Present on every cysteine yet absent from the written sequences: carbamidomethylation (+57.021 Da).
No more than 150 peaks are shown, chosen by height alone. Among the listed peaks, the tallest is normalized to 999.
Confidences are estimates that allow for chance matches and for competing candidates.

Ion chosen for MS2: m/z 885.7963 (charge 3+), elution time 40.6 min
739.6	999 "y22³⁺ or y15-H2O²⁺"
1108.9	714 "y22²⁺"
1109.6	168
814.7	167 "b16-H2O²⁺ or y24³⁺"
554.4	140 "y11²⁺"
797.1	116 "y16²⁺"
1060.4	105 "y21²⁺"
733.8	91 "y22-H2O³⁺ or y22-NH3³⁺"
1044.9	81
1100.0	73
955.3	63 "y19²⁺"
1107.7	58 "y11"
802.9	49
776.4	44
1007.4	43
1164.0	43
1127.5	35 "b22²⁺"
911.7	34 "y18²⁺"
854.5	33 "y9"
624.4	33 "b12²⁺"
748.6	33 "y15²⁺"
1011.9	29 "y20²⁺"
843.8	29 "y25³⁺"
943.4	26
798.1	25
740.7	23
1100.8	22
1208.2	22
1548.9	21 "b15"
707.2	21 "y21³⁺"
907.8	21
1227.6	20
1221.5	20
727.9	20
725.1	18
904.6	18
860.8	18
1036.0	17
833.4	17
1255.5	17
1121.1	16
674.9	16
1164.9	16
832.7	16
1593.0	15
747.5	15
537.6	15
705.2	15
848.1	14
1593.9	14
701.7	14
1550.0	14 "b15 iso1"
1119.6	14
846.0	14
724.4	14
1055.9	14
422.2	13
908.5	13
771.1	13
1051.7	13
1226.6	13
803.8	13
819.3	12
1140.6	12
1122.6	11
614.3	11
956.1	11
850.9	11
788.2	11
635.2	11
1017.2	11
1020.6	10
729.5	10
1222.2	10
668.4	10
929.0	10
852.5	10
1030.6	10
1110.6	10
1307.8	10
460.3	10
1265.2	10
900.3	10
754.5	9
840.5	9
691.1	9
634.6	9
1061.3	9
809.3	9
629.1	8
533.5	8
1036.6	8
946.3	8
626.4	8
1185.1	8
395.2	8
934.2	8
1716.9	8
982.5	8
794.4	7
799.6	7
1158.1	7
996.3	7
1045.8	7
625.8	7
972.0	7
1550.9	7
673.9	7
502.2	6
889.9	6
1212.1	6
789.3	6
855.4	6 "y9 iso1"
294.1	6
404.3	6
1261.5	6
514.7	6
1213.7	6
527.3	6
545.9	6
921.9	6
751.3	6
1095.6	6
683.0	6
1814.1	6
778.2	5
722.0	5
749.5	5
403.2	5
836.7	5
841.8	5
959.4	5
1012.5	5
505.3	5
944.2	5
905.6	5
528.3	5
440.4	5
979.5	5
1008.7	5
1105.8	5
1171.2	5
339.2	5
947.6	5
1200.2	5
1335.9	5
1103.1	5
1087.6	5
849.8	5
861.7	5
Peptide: [Formyl]-VSPQPPLSTKPSTAEPRPPAGEAQGK - 0.75; alternatively VS[Formyl]PQPPLSTKPSTAEPRPPAGEAQGK - 0.10
Observed mass: 2654.367 Da

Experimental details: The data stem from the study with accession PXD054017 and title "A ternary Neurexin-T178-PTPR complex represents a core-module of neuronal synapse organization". The study's record names Mus musculus and Rattus norvegicus. Conditions of this sample: material: brain membrane fraction; treatment: affinity purification with anti-RTN4R; method: Orbitrap Elite, CID top10. Protease: trypsin. Fragment masses are of low resolution, good to about 0.5 m/z.